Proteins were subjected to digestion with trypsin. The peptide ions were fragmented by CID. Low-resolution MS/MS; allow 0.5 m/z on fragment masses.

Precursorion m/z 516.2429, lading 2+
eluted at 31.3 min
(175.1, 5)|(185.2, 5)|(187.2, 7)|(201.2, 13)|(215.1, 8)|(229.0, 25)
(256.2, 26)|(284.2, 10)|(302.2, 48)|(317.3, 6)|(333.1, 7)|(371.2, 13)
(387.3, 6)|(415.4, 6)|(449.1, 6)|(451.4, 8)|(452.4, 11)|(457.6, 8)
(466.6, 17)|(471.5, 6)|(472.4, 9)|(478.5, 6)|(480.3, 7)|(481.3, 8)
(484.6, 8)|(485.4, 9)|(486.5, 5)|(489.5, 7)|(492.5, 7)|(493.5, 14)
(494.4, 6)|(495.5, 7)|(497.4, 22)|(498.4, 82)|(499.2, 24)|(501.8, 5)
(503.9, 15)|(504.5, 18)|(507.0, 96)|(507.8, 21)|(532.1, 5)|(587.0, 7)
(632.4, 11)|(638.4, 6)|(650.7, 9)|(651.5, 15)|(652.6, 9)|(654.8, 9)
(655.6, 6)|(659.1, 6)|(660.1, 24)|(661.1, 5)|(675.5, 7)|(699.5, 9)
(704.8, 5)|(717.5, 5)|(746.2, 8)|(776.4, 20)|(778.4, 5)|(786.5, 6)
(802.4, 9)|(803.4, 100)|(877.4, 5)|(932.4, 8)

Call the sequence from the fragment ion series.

The precursor sits at m/z 516.2429 with charge 2+, so the neutral mass is 1030.471 Da.

y-ion series, C-terminus onward, starting at 19.018 (water plus a proton):
y? 185.2: +166.2 = residues left unassigned
y? 256.2: +71.0 = A
y? 371.2: +115.0 = D
y? 632.4: +261.2 = a gap, perhaps C(+57.02) + T, or F + N, or M(+15.99) + N
y? 746.2: +113.8 = N
y? 803.4: +57.2 = G
y? 932.4: +129.0 = E
Going from the last y ion to the whole peptide (MH+): 99.1 = V

b fragments, read from the N-terminus, starting with one proton (1.007):
b2 229.0: +228.0 = a gap, perhaps D + L/I, or E + V, or M + P, or N + N
b? 776.4: +547.4 = residues left unassigned
MH+ minus water minus the last b ion: 237.1 = residues left unassigned

What the steps support is VEGN<gap 261.2>DA<gap 166.2>; they leave the rest open.

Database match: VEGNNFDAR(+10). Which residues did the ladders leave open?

NF accounts for the 261.2 gap (calc. 261.111).
R(+10) accounts for the 166.2 gap (calc. 166.109).
Peptide mass: 1030.471 Da (calculated).

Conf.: confident, 99%
Interpreted peaks:
803.4	y7
507.0	precursor-H2O++
256.2	y2
229.0	b2
776.4	b7
201.2	a2
371.2	y3
632.4	y5
746.2	y6
932.4	y8
786.5	y7-NH3
185.2	y1